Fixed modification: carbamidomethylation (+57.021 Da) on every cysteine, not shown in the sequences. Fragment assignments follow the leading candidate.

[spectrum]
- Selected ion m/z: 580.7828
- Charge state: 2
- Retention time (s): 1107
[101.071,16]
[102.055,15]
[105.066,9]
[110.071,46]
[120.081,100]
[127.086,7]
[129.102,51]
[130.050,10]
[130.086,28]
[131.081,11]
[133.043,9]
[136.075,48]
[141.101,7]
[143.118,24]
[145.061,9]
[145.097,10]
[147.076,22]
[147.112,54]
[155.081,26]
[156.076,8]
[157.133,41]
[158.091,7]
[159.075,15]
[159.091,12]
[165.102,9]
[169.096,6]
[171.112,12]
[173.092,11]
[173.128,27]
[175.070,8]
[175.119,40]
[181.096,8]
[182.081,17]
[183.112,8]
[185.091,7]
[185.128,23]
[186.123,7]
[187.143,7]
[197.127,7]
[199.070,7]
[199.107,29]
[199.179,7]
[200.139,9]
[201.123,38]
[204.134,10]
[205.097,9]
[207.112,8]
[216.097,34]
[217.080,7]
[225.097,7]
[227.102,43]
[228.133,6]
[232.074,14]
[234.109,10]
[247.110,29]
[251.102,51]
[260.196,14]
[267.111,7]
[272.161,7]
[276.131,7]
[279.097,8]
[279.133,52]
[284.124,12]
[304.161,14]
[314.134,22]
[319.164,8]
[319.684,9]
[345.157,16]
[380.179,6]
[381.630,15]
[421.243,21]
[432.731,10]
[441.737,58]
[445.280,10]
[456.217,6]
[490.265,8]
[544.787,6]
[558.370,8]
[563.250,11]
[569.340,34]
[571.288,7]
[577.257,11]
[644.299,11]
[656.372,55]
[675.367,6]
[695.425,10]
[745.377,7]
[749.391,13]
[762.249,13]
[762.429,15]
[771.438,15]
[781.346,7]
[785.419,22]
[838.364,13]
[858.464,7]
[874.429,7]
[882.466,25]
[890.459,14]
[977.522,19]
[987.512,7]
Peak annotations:
175.119,y1
569.340,y5
656.372,y6
785.419,y7
882.466,y8
441.737,y8++
279.097,b2
158.091,y1-NH3
319.684,y6-H2O++
432.731,y8-H2O++
251.102,a2
314.134,int(PES)
102.055,imm E
136.075,imm Y
Likeliest peptide: DYPESPPTVR (0.98)
Calculated monoisotopic mass: 1159.5510 Da
Precursor error: +0.1 ppm
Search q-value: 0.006
Precursor neutral mass: 1159.551 Da
Order not fixed by the main ion series: D1-Y2, P6-V9

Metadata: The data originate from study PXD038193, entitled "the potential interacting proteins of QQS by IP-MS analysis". Biological source: Arabidopsis thaliana. The study looks for proteins that interact with QQS in Arabidopsis anthers at flower stages 12-15. Anthers from plants overexpressing tagged QQS (35S:QQS-Flag or 35S:QQS-GFP) and from wild type were immunoprecipitated with anti-FLAG or anti-GFP and analysed by MS. Wild type serves as the background control for each tag. Digest: trypsin. Data were collected with HCD fragmentation on LTQ.